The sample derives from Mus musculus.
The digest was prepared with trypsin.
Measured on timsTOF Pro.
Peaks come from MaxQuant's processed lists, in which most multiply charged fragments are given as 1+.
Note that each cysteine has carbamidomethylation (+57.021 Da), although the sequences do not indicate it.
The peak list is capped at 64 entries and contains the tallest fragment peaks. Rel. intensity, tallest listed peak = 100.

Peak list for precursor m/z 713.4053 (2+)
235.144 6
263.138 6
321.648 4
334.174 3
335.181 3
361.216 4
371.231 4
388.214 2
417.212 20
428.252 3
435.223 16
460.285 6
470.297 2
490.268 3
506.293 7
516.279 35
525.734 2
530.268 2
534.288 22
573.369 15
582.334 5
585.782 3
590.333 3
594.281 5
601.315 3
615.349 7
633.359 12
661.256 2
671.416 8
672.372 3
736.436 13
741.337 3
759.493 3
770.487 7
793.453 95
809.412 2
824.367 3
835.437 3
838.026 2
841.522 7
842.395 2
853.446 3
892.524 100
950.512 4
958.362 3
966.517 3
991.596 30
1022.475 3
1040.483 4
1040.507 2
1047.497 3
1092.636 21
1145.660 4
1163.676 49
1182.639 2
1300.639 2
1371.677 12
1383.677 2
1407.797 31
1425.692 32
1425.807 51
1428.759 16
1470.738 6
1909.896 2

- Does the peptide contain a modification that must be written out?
  No, none.

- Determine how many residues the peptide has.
  Peptide length = 13 residues.

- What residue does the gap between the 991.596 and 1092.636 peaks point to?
  Gap of 101.040 observed, consistent with residue mass 101.048 for threonine (T).

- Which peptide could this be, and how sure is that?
  1) YVATVVGYLVVSR [confident, 99%]

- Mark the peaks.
  y3 at 361.22; y4 at 460.29; y5 at 573.37; y6 at 736.44; y7 at 793.45; y8 at 892.52; y9 at 991.60; y10 at 1092.64; y11 at 1163.68; y11++ at 582.33; b2 at 263.14; b3 at 334.17; b4 at 435.22; b5 at 534.29; b6 at 633.36; b8 at 853.45; b9 at 966.52; y11-H2O at 1145.66; b4-H2O at 417.21; b5-H2O at 516.28; b6-H2O at 615.35; b7-H2O at 672.37; b8-H2O at 835.44; a2 at 235.14; a5 at 506.29; precursor at 1425.81

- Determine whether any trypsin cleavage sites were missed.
  No missed cleavages.

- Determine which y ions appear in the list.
  y3, y4, y5, y6, y7, y8, y9, y10 and y11.